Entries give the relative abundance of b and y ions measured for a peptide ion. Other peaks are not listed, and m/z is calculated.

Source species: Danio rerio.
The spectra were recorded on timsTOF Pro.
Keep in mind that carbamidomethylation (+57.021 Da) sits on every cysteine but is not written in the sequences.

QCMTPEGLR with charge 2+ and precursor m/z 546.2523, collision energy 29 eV
	289.096[170] "b2+"
	345.224[159] "y3+"
	420.137[227] "b3+"
	474.267[81] "y4+"
	521.185[209] "b4+"
	571.320[999] "y5+"
	672.367[457] "y6+"
	803.408[326] "y7+"
	963.439[135] "y8+"

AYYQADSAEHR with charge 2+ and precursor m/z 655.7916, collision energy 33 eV
	398.171[571] "b3+"
	526.230[999] "b4+"
	599.290[285] "y5+"
	785.354[542] "y7+"
	1076.476[771] "y9+"

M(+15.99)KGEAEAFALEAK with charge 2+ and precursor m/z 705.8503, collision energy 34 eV
	276.138[795] "b2+"
	333.159[999] "b3+"
	347.193[510] "y3+"
	460.277[612] "y4+"
	462.202[184] "b4+"
	531.314[449] "y5+"
	533.239[265] "b5+"
	678.382[469] "y6+"
	749.419[836] "y7+"
	878.462[387] "y8+"
	949.499[204] "y9+"
	951.424[265] "b9+"
	1078.542[204] "y10+"
	1135.563[224] "y11+"
	1193.551[184] "b11+"

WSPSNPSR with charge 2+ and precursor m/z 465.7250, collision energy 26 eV
	274.119[616] "b2+"
	359.204[419] "y3+"
	473.247[330] "y4+"
	560.279[508] "y5+"
	657.331[999] "y6+"
	744.363[392] "y7+"

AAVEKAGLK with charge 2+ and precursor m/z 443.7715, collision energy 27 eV
	317.218[556] "y3+"
	371.193[191] "b4+"
	388.255[495] "y4+"
	499.287[504] "b5+"
	516.350[643] "y5+"
	570.325[356] "b6+"
	627.346[287] "b7+"
	645.393[999] "y6+"
	740.430[209] "b8+"
	744.461[842] "y7+"
	815.499[235] "y8+"

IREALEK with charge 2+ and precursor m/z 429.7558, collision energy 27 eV
	270.192[126] "b2+"
	276.155[212] "y2+"
	389.239[100] "y3+"
	399.235[491] "b3+"
	460.277[106] "y4+"
	470.272[999] "b4+"
	583.356[424] "b5+"
	589.319[89] "y5+"
	712.399[611] "b6+"
	745.420[56] "y6+"

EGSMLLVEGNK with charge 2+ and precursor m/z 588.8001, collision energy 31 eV
	261.156[336] "y2+"
	274.103[190] "b3+"
	318.177[485] "y3+"
	405.144[251] "b4+"
	447.220[773] "y4+"
	518.228[150] "b5+"
	546.288[999] "y5+"
	631.312[93] "b6+"
	659.372[744] "y6+"
	730.380[89] "b7+"
	772.456[299] "y7+"
	903.497[214] "y8+"
	990.529[40] "y9+"
	1047.550[194] "y10+"

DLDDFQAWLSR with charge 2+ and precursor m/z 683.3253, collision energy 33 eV
	229.118[109] "b2+"
	262.151[114] "y2+"
	344.145[351] "b3+"
	375.235[761] "y3+"
	459.172[232] "b4+"
	561.314[950] "y4+"
	606.241[183] "b5+"
	632.352[801] "y5+"
	734.299[218] "b6+"
	760.410[999] "y6+"
	805.336[213] "b7+"
	907.478[208] "y7+"
	991.416[89] "b8+"
	1022.505[134] "y8+"
	1137.532[307] "y9+"

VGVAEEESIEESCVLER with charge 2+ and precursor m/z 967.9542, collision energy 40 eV
	256.166[999] "b3+"
	304.162[585] "y2+"
	327.203[757] "b4+"
	417.246[671] "y3+"
	456.245[342] "b5+"
	516.314[157] "y4+"
	585.288[428] "b6+"
	714.330[400] "b7+"
	763.377[371] "y6+"
	801.362[599] "b8+"
	892.419[257] "y7+"
	914.447[471] "b9+"
	1221.578[285] "y10+"
	1350.621[157] "y11+"